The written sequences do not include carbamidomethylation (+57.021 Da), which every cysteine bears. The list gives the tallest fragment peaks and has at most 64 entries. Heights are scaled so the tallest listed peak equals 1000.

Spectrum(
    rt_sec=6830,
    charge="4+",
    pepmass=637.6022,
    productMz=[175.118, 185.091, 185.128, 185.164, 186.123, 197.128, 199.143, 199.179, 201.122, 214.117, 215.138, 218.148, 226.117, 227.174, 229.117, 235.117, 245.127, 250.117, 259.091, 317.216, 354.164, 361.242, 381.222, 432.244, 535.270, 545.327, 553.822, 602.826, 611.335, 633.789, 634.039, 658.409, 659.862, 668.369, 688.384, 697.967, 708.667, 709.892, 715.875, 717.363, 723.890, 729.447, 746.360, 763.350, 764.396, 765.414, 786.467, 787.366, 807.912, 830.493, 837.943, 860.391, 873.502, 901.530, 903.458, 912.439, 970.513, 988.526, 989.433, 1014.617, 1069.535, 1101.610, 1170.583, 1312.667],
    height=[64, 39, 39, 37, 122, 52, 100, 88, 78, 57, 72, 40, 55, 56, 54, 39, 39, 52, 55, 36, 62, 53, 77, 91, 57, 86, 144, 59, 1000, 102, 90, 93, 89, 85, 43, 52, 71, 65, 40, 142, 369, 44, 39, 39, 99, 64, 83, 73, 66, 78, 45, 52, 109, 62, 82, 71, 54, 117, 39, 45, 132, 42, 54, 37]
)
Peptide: RVQQRPLLDDPQLDSGALIDVAK
Match probability: 99%
Molecular formula: C110H187N33O36 | Theoretical neutral mass: 2546.3816 Da | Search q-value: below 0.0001 | Precursor neutral mass: 2546.380 Da | Residues the ladder does not order: R1-D9, A22-K23
Peak labels: 218.148 y(2), 317.216 y(3), 432.244 y(4), 545.327 y(5), 658.409 y(6), 729.447 y(7), 786.467 y(8), 873.502 y(9), 988.526 y(10), 1101.610 y(11), 553.822 b(9)^2, 611.335 b(10)^2, 659.862 b(11)^2, 723.890 b(12)^2, 837.943 b(14)^2, 201.122 y(2)-NH3, 970.513 y(10)-H2O, 602.826 b(10)-NH3^2, 185.128 int. AL, 199.179 int. LL-CO, 226.117 int. PQ, 227.174 int. LL, 229.117 int. LD

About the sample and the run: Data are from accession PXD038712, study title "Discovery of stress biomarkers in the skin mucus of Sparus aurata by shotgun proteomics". Organism(s): Sparus aurata. Recorded for this sample: material: skin mucus; treatment: hypoxia. The proteins underwent trypsin digestion. Recorded on Q Exactive.